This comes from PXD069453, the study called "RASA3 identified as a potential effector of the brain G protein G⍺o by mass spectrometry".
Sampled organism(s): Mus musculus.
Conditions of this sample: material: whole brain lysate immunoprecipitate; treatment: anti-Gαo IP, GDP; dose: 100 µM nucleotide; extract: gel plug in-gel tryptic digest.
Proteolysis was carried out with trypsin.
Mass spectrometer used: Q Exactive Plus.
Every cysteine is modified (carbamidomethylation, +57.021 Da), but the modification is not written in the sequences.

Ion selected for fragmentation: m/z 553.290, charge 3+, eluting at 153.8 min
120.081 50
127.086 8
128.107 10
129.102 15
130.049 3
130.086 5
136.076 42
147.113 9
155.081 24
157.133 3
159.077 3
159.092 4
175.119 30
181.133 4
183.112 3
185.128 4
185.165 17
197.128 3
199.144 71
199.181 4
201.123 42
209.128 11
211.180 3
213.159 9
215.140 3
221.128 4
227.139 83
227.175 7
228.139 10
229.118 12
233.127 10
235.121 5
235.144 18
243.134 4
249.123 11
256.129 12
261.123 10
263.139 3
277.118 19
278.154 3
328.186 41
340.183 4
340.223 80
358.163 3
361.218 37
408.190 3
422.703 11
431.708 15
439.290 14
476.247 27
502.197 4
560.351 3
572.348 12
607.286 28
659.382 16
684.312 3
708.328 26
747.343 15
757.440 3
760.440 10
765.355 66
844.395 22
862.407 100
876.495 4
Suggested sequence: (ac)-AILVDLEPGTMDSVR
Chance of being right: 90%
Chemical formula: C71H120N18O25S; Calculated mass: 1656.8393 Da; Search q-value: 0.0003; Precursor neutral mass: 1656.848 Da; Residues the ladder does not order: A1-I2, D5-E7, S13-V14
Ion assignments: {"127.086": "internal PG-CO", "155.081": "internal PG", "159.077": "internal GT", "175.119": "y(1)", "185.165": "internal LV-CO", "199.144": "a(2)", "199.181": "internal IL-CO", "201.123": "internal DL-CO", "209.128": "b(2)-H2O", "213.159": "internal LV", "215.140": "internal LE-CO", "227.139": "b(2)", "227.175": "internal IL", "229.118": "internal DL", "243.134": "internal LE", "256.129": "internal PGT", "328.186": "internal LVD", "340.223": "b(3)", "358.163": "internal DLE", "361.218": "y(3)", "422.703": "y(8)-H2O++", "431.708": "y(8)++", "439.290": "b(4)", "476.247": "y(4)", "502.197": "internal PGTMD", "607.286": "y(5)", "708.328": "y(6)", "747.343": "y(7)-H2O", "765.355": "y(7)", "844.395": "y(8)-H2O", "862.407": "y(8)"}